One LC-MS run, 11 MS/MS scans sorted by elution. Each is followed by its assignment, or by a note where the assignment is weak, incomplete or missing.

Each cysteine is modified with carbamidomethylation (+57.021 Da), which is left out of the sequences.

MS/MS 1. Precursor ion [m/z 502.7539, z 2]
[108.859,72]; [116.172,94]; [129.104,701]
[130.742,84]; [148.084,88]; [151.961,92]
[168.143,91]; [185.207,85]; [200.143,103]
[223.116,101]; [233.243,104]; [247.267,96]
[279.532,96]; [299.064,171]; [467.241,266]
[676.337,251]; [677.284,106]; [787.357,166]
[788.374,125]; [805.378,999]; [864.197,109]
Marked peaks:
y6 805.378
y1-H2O 129.104
y7^2+ 467.241
y5 676.337
y6-H2O 787.357
b2 200.143
Putative IDs:
#1 AKEEDREK (prob. 90%)
Formula: C40H69N13O17
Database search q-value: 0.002

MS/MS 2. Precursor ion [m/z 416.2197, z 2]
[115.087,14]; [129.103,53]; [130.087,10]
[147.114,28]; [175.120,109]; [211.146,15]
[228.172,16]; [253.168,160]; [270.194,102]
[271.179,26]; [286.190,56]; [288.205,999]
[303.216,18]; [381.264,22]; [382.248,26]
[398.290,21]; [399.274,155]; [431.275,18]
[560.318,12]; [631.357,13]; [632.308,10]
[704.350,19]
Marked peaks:
y2-NH3 286.190
y1-H2O 129.103
y1 147.114
y2 303.216
y4 431.275
y6 631.357
y5 560.318
y1-NH3 130.087
Putative IDs:
#1 EAAEAGRK (prob. 90%)
Formula: C33H58N12O13
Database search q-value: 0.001

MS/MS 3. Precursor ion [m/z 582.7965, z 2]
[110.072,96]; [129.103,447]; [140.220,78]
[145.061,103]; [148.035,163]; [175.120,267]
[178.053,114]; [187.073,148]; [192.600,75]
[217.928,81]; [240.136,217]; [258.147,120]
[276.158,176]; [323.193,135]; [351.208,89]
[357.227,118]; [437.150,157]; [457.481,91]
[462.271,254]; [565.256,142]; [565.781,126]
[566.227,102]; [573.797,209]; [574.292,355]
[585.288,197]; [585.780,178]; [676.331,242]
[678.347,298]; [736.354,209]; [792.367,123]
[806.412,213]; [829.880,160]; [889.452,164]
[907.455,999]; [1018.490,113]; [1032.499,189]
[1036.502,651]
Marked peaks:
y8 907.455
y9 1036.502
precursor-NH3^2+ 574.292
y6 678.347
y1 175.120
y4 462.271
b2-H2O 240.136
y7 806.412
precursor-H2O^2+ 573.797
y8-H2O 889.452
b2 258.147
y3-H2O 357.227
y9-H2O 1018.490
Putative IDs:
#1 KETQTDSISR (prob. 99%)
Formula: C46H81N15O20
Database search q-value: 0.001

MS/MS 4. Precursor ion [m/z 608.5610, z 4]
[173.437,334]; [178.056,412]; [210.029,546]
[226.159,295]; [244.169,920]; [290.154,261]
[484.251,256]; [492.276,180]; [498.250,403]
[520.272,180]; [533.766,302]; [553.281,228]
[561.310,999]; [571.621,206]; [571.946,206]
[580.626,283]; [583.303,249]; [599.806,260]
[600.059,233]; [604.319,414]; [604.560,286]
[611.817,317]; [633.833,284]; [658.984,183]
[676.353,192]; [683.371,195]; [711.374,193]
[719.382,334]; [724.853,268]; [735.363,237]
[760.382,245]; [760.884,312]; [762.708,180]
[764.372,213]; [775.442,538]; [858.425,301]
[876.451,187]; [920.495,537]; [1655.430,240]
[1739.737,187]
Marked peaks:
y5 561.310
y2 244.169
y7 775.442
precursor-NH3^4+ 604.319
b8^2+ 498.250
b11^2+ 611.817
b14^2+ M+1 760.884
b9^2+ 533.766
b7 858.425
y2-H2O 226.159
y12^2+ 633.833
b13^2+ 724.853
b10^2+ 583.303
b14^2+ 760.382
y20^3+ 735.363
y13^2+ 683.371
y9^2+ 492.276
Putative IDs:
#1 KVNVQECHAVGPEAHTIPGYPK (prob. 90%)
Formula: C107H167N31O32S
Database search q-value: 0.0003

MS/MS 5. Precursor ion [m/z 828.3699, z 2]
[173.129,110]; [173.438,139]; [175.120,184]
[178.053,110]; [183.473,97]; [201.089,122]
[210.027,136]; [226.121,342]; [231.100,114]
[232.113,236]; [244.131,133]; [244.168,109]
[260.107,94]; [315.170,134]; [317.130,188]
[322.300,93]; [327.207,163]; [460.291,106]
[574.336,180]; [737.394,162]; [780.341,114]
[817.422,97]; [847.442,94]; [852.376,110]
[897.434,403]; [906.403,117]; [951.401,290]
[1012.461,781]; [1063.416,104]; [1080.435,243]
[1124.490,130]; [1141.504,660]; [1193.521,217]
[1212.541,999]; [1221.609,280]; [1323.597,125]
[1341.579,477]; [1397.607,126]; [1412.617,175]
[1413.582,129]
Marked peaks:
y10 1212.541
y8 1012.461
y9 1141.504
y11 1341.579
y7 897.434
b3-H2O 226.121
y1 175.120
y5 574.336
y12 1412.617
y6 737.394
b4 315.170
b3 244.131
y9-NH3 1124.490
AE internal 201.089
y4 460.291
Putative IDs:
#1 GSVAEAEDCYNTALR (prob. 99%)
Formula: C67H106N20O27S
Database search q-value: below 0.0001

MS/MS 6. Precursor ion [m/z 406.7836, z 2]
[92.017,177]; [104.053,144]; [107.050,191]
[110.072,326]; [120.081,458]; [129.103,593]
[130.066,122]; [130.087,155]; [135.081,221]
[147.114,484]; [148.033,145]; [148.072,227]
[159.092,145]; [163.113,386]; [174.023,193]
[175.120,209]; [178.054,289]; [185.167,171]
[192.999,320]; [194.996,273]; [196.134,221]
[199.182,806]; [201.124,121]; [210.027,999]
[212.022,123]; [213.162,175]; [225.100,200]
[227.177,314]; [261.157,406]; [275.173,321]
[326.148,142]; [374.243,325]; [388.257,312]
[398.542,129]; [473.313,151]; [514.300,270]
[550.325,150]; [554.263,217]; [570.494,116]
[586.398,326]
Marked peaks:
a2 199.182
y1-H2O 129.103
y1 147.114
y2 261.157
y5 586.398
y3 374.243
b2 227.177
y1-NH3 130.087
y4 473.313
Putative IDs:
#1 LLLVLNK (prob. 98%)
Formula: C39H73N9O9
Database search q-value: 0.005

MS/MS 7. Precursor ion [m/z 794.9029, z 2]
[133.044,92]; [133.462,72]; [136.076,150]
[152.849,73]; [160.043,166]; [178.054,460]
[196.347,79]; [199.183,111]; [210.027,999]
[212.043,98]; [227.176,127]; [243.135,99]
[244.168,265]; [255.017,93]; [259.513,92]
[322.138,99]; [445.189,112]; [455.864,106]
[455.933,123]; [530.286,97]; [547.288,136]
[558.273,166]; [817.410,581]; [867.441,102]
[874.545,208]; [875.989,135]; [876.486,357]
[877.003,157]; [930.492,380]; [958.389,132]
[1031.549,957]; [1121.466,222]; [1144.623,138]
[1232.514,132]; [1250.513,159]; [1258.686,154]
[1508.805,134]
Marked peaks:
y9 1031.549
y7 817.410
y8 930.492
b5 558.273
y10 1144.623
b4 445.189
immonium C(cam) 133.044
Putative IDs:
#1 LGCNITISEDITPR (prob. 90%)
Formula: C66H113N19O24S
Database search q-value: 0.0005

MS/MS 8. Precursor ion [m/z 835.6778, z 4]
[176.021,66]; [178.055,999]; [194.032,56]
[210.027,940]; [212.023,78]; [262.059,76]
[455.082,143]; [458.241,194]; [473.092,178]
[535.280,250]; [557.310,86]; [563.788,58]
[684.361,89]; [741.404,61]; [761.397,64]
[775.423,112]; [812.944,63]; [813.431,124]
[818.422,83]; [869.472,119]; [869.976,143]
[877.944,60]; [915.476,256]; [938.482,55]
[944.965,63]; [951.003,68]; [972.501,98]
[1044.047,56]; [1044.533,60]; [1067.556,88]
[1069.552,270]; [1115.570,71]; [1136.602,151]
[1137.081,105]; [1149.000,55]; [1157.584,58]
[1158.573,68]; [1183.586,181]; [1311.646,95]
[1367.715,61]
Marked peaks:
y12 1069.552
y10 915.476
y12^2+ 535.280
y10^2+ 458.241
y14 1183.586
b15^2+ M+1 869.976
b15^2+ 869.472
b13-H2O^2+ 775.423
y11 972.501
y16 1311.646
b11^2+ 684.361
y6 557.310
y9 818.422
b16^2+ 951.003
y8 761.397
b14^2+ 812.944
b11 1367.715
y13^2+ 563.788
b9 1157.584
Putative IDs:
#1 RKELEQVCNPIISGLYQGAGGPGPGGFGAQGPK (prob. 90%)
Formula: C146H231N43O45S
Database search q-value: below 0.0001

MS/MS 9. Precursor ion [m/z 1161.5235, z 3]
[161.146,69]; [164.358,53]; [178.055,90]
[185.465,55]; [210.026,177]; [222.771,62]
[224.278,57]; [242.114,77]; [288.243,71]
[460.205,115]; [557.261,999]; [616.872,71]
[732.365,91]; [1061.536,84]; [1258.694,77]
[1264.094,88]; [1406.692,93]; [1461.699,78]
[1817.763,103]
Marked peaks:
y5 557.261
y4 460.205
b7 732.365
b10 1061.536
Putative IDs:
#1 [Gln->pyro-Glu]-QLHLEGASLELSDDDTESKTSDVNETQPPQSE (prob. 60%)

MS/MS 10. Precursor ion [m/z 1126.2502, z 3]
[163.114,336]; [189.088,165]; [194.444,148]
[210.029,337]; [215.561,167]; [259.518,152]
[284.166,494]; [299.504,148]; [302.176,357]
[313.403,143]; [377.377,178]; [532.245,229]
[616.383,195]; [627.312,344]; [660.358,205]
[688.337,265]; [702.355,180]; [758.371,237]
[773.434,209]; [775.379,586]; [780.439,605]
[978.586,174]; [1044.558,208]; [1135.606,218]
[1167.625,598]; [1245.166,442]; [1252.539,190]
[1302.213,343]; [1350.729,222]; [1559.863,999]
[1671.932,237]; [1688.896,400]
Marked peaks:
y13 1559.863
y13^2+ 780.439
b7 775.379
b3-H2O 284.166
y22^2+ 1245.166
y14 1688.896
b3 302.176
b6-NH3 627.312
b10 1044.558
y5 616.383
b2 189.088
Putative IDs:
#1 TSLLDNMIGVGDM[Oxidation]VLLEPLNEETFINNLKK (prob. 90%)
Formula: C148H246N36O49S2
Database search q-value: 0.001

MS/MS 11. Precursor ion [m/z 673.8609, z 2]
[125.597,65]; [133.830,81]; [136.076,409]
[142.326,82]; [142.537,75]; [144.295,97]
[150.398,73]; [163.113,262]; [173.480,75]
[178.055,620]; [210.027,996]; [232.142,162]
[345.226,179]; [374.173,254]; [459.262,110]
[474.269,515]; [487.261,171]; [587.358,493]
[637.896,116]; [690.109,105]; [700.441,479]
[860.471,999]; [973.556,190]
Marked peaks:
y7 860.471
y4 474.269
y5 587.358
y6 700.441
immonium Y 136.076
b3 374.173
y8 973.556
y3 345.226
b4 487.261
y2 232.142
a4 459.262
Putative IDs:
#1 [Gln->pyro-Glu]-QVYLCLLEIGR (prob. 99%)
Formula: C61H99N15O17S
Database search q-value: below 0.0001

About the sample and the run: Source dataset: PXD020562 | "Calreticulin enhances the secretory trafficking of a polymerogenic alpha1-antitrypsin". This one is from Homo sapiens. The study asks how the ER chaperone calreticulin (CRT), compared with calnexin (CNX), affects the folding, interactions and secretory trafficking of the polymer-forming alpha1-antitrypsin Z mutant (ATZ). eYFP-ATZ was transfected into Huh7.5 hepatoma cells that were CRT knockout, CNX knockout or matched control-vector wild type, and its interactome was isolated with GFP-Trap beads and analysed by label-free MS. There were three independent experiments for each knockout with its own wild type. Sample conditions: strain: Huh7.5; material: hepatoma cells; treatment: transfected with eYFP-ATZ; extract: GFP-Trap pull-down of eYFP-ATZ. Proteins were cut into peptides with trypsin. The peptide ions were fragmented by HCD.